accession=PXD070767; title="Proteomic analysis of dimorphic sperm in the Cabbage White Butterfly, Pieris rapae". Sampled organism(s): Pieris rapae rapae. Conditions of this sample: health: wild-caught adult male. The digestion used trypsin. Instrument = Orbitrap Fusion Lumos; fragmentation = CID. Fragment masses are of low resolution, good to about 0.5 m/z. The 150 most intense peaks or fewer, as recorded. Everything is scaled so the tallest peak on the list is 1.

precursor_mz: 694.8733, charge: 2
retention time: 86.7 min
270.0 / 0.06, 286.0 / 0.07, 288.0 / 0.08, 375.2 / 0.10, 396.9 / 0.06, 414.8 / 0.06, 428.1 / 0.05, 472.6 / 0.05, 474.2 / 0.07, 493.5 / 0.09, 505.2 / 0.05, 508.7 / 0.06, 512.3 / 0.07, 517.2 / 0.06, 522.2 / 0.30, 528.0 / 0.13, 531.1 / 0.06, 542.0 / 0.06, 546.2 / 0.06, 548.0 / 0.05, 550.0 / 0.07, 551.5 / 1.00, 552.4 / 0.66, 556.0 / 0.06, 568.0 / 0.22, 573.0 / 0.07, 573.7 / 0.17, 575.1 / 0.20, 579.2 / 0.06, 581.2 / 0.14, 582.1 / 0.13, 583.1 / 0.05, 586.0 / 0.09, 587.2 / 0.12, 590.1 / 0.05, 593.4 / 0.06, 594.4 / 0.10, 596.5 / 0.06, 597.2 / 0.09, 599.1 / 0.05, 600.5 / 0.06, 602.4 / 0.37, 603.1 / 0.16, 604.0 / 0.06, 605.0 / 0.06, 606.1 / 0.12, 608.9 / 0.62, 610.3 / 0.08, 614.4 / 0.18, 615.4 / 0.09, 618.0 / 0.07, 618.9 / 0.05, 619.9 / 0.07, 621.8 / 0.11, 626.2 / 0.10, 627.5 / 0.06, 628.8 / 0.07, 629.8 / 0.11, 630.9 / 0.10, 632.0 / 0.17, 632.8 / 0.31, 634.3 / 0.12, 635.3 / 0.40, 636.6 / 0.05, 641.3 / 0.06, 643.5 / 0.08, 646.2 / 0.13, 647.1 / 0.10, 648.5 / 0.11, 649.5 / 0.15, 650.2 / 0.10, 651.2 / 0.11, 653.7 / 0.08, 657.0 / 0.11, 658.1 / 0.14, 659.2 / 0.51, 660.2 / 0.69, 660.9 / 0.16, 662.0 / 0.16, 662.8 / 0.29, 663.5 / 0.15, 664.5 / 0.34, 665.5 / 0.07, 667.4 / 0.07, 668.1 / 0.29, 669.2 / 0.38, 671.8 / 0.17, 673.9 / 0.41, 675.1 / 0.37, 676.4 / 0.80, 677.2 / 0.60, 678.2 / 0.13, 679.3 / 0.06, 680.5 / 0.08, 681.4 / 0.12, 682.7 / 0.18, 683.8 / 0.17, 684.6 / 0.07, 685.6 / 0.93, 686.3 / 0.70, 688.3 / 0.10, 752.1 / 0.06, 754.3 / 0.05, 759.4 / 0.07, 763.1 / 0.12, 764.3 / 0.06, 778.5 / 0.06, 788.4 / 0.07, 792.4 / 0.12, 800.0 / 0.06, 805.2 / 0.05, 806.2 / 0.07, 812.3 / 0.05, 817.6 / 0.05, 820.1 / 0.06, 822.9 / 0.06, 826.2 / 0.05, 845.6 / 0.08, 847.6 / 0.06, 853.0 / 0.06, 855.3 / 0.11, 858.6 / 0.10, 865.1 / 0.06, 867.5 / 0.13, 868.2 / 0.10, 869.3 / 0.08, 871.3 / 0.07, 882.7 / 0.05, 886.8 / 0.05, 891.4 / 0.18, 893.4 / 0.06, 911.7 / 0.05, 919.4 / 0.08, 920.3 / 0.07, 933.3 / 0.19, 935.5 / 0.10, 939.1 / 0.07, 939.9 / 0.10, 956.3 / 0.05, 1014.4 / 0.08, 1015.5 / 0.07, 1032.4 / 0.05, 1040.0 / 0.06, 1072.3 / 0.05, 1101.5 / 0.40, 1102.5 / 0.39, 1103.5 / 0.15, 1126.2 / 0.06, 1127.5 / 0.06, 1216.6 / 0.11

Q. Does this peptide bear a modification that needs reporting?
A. The answer is no.

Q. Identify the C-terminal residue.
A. Lysine, written K.

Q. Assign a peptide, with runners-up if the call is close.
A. ATDPIQQLFLDK
Assignment confidence: 0.99

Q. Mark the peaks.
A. 288.0 [b3+], 375.2 [y3+], 505.2 [y4-NH3+], 522.2 [y4+], 551.5 [y9++], 608.9 [y10++], 626.2 [b6+], 635.3 [y5+], 659.2 [y11++], 685.6 [parent-H2O++], 754.3 [b7+], 867.5 [b8+], 891.4 [y7+], 1014.4 [b9+], 1101.5 [y9+], 1127.5 [b10+], 1216.6 [y10+]